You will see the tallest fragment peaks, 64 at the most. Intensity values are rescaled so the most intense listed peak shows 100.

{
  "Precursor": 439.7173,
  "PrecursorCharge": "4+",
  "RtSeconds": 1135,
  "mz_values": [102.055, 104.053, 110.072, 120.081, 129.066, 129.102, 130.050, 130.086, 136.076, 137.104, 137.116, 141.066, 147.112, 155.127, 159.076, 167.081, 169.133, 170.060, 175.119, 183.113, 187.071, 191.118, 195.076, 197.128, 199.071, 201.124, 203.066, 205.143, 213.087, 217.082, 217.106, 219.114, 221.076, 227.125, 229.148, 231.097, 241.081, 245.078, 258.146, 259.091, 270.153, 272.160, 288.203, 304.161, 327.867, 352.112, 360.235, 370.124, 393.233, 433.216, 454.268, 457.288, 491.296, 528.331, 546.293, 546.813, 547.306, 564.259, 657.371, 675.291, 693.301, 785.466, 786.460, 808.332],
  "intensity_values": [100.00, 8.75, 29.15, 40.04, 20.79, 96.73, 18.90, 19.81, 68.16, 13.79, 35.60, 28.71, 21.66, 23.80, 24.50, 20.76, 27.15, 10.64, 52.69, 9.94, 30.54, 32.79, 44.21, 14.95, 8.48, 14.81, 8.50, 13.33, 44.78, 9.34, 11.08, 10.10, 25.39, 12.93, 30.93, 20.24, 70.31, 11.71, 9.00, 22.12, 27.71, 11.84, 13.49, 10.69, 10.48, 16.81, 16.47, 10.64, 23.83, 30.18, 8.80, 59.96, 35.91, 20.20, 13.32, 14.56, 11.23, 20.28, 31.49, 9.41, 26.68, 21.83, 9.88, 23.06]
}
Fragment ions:
| m/z | ion |
|---|---|
| 175.119 | y1 |
| 360.235 | y3 |
| 457.288 | y4 |
| 229.148 | y4 2+ |
| 528.331 | y5 |
| 657.371 | y6 |
| 785.466 | y7 |
| 393.233 | y7 2+ |
| 491.296 | y9 2+ |
| 327.867 | y9 3+ |
| 259.091 | b2 |
| 546.813 | y10-H2O 2+ |
| 547.306 | y10-NH3 2+ |
| 241.081 | b2-H2O |
| 370.124 | b3-H2O |
| 102.055 | a1 |
| 231.097 | a2 |
| 454.268 | int EPVK |
Peptide call: EEEEEEPVKEAPGKR
Confidence in the match: 0.99
PTMs: none; Theoretical neutral mass: 1754.8323 Da; Precursor mass error: +4.4 ppm; Matched intensity: 35%; Protein's organism: Homo sapiens; Observed mass: 1754.840 Da; Residues whose order the peaks leave open: P7-V8, G13-K14

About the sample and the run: The sample originates from Homo sapiens. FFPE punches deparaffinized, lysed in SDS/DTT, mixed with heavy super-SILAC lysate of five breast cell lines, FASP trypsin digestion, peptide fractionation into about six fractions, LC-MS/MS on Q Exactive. Experimental condition: material: breast tumour tissue (FFPE) spiked with super-SILAC mix. Precursors were fragmented using HCD.